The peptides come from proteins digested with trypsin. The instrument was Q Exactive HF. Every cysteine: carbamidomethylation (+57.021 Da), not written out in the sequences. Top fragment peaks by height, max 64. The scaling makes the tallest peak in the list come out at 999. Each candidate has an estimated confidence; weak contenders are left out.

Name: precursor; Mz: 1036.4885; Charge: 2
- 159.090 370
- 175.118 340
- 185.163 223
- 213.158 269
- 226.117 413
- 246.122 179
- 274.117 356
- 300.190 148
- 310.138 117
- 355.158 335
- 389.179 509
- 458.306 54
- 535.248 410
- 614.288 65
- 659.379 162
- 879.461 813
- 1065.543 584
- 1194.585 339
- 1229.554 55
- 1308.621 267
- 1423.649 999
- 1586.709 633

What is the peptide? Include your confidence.
#1 VLSWYDNEWGYSNALVR | high

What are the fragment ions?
{"159.09": "immonium W", "175.12": "y1", "185.16": "a2", "213.16": "b2", "246.12": "int. SW-CO", "274.12": "int. SW", "300.19": "b3", "458.31": "y4", "659.38": "y6", "879.46": "y8", "1065.54": "y9", "1194.59": "y10", "1308.62": "y11", "1423.65": "y12", "1586.71": "y13"}

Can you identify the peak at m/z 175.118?
m/z 175.118 is labelled y1, which refers to the last residue (R), charge 1+.

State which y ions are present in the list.
y1, y4, y6, y8, y9, y10, y11, y12 and y13.

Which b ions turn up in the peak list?
b2 and b3.